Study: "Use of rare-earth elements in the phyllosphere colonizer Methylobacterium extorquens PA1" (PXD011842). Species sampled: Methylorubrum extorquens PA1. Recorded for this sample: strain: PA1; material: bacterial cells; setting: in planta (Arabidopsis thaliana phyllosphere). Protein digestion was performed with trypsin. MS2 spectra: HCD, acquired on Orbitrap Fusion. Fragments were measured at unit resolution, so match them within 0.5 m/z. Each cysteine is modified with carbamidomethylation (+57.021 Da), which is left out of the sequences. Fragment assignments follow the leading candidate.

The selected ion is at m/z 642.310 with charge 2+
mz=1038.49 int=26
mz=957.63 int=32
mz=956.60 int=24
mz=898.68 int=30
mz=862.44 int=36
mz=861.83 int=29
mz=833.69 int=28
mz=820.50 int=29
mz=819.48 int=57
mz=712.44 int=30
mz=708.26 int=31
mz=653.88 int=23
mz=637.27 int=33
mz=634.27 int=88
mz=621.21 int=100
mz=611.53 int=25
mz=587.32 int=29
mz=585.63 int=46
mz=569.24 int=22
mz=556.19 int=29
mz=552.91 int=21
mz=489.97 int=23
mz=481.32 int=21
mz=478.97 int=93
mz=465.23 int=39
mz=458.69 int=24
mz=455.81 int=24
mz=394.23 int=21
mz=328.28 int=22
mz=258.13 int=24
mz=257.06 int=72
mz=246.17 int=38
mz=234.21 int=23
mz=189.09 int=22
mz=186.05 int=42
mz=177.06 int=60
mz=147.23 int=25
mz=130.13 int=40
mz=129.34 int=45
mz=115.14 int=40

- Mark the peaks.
  y1+ 147.23 | y2+ 246.17 | y7+ 819.48 | y8+ 956.60 | y8++ 478.97 | y11++ 585.63 | b1+ 115.14 | b2+ 186.05 | b3+ 257.06 | b4+ 328.28 | b5+ 465.23 | b7+ 708.26 | b10+ 1038.49 | b11++ 569.24 | precursor-NH3++ 634.27 | y7+ iso1 820.50

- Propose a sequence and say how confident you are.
  [+43.0058]-AAAAHGWSNEVK
Reliability: probable, 90%

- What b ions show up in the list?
  b1, b2, b3, b4, b5, b7, b10 and b11.